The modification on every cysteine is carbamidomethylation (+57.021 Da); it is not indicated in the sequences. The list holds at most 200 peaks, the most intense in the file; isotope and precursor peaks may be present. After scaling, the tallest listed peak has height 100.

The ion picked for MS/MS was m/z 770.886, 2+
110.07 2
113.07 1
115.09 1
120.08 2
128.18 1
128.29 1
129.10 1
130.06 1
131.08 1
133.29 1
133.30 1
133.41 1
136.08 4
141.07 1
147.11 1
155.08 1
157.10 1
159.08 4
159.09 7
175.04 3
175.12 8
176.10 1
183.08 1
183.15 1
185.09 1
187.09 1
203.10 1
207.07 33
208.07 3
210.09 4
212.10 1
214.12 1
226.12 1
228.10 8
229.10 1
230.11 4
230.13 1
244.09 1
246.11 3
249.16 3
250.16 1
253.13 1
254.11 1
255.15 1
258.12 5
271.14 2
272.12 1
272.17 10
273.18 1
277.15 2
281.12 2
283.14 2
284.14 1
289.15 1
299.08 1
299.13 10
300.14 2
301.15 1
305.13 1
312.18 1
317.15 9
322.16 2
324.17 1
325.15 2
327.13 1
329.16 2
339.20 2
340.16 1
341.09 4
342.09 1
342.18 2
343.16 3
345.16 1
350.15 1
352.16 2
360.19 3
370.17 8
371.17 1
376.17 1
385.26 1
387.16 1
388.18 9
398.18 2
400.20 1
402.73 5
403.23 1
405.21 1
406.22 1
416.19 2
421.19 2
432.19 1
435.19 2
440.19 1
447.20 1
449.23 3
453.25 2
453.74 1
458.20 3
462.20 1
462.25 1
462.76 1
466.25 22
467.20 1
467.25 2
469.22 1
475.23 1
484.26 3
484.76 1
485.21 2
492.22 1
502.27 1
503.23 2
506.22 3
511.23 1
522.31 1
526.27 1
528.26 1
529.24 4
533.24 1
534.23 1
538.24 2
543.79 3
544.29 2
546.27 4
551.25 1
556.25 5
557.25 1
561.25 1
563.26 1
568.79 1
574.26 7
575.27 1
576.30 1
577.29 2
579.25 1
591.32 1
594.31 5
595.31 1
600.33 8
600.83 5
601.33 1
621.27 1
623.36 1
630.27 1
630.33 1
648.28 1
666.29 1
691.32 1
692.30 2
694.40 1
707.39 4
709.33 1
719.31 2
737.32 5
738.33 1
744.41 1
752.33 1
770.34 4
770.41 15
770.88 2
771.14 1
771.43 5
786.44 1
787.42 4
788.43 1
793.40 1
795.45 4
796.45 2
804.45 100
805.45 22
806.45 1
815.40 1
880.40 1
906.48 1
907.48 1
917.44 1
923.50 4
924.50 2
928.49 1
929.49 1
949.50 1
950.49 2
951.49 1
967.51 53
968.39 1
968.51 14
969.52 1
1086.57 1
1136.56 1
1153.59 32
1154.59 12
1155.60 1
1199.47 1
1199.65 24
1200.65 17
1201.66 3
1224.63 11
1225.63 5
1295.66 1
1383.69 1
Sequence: ASSAAWYPIQPGHR
Confidence in the match: 99%
Chemical formula: C70H101N21O19
Calculated monoisotopic mass: 1539.7583 Da
Explained intensity: 62%
Bond coverage: 11 of 13
Precursor neutral mass: 1539.757 Da
Stretches of unproven order: A1-S2, P11-G12
Peak assignments: [(804.45, "y7"), (967.51, "y8"), (1153.59, "y9"), (805.45, "y7 iso1"), (466.25, "y4"), (968.51, "y8 iso1"), (1154.59, "y9 iso1"), (1224.63, "y10"), (299.13, "b4-H2O"), (388.18, "b5"), (317.15, "b4"), (228.10, "b3-H2O"), (370.17, "b5-H2O"), (175.12, "y1"), (574.26, "b6"), (159.09, "immonium W"), (737.32, "b7"), (594.31, "y5"), (1225.63, "y10 iso1"), (402.73, "y7(2+)"), (258.12, "internal AW"), (556.25, "b6-H2O"), (546.27, "a6"), (787.42, "y7-NH3"), (136.08, "immonium Y"), (159.08, "b2"), (230.11, "internal SAA"), (707.39, "y6"), (246.11, "b3"), (449.23, "y4-NH3"), (484.26, "y8(2+)"), (360.19, "a5"), (339.20, "internal PIQ"), (322.16, "internal WY-CO"), (110.07, "immonium H"), (421.19, "internal AWY"), (416.19, "internal SAAW"), (329.16, "internal AAW"), (467.25, "y4 iso1"), (283.14, "internal QPG"), (950.49, "y8-NH3"), (719.31, "b7-H2O"), (300.14, "b4-H2O iso1"), (350.15, "internal WY"), (1136.56, "y9-NH3"), (131.08, "a2"), (709.33, "a7"), (1295.66, "y11"), (289.15, "a4"), (212.10, "internal SAA-H2O"), (575.27, "b6 iso1"), (1155.60, "y9 iso2"), (969.52, "y8 iso2"), (371.17, "b5-H2O iso1"), (226.12, "internal QP"), (230.13, "internal AW-CO"), (492.22, "internal AAWY"), (312.18, "y2"), (738.33, "b7 iso1"), (806.45, "y7 iso2"), (595.31, "y5 iso1"), (141.07, "b2-H2O"), (568.79, "y9-NH3(2+)"), (484.76, "y8(2+) iso1"), (557.25, "b6-H2O iso1"), (155.08, "internal PG"), (951.49, "y8-NH3 iso1"), (447.20, "internal WYP"), (403.23, "y7(2+) iso1"), (502.27, "internal YPIQ"), (229.10, "b3-H2O iso1"), (788.43, "y7-NH3 iso1")]

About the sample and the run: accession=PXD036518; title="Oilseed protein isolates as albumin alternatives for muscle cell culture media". Experimental condition: organism: Brassica napus; material: rapeseed protein isolate; extract: alkaline extraction, acid precipitation, soluble at pH 7.2, ultrafiltration 3 kDa. The protein sample was treated with trypsin for digestion. Fragmentation: HCD; instrument: Orbitrap Exploris 480.